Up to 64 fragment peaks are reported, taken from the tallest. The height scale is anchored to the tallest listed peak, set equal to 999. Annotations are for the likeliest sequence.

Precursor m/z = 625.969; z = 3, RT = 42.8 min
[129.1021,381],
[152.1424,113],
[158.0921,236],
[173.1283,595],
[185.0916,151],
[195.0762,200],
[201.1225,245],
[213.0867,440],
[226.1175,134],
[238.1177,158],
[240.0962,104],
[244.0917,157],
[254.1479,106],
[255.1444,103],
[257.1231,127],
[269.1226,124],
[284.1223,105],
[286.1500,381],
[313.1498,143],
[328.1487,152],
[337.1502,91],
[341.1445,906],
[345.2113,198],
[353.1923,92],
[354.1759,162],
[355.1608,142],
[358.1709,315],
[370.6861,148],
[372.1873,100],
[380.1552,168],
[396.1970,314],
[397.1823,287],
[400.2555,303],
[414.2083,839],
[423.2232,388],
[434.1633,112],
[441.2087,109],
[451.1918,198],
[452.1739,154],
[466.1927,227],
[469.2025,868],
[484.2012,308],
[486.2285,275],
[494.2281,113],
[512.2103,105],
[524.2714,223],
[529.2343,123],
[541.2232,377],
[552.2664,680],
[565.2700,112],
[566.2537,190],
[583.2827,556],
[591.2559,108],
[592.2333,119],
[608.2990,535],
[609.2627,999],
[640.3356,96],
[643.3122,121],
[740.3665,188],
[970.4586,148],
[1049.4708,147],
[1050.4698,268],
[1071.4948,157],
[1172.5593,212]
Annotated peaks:
| m/z | ion |
|---|---|
| 345.21 | y3 +PTK |
| 640.34 | y6 +ASH |
| 970.46 | y9 +SDQ |
| 1071.49 | y10 +T |
| 1172.56 | y11 +T |
| 129.10 | y1-H2O |
| 552.27 | y5-NH3 |
| 213.09 | b2-H2O |
| 284.12 | b3-H2O |
| 486.23 | b5-H2O |
Peptide call: [Acetyl]-STATTTVTTSDQASHPTK, 90%
Molecular formula: C76H126N22O33; Calculated monoisotopic mass: 1874.8858 Da; Intensity explained: 16%; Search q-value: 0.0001; Source protein: Methionine aminopeptidase 1 (MAP1, Q01662); Residues: 2-19

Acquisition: The biological material was derived from Saccharomyces cerevisiae. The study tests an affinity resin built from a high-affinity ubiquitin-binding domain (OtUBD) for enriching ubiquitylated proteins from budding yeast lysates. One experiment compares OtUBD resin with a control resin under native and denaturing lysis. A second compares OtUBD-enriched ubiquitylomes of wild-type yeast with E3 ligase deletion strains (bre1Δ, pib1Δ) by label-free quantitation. Sample conditions: material: whole cell lysate, affinity pulldown eluate; medium: YPD; time: mid-exponential phase. The digesting enzyme was trypsin. The instrument was Q Exactive.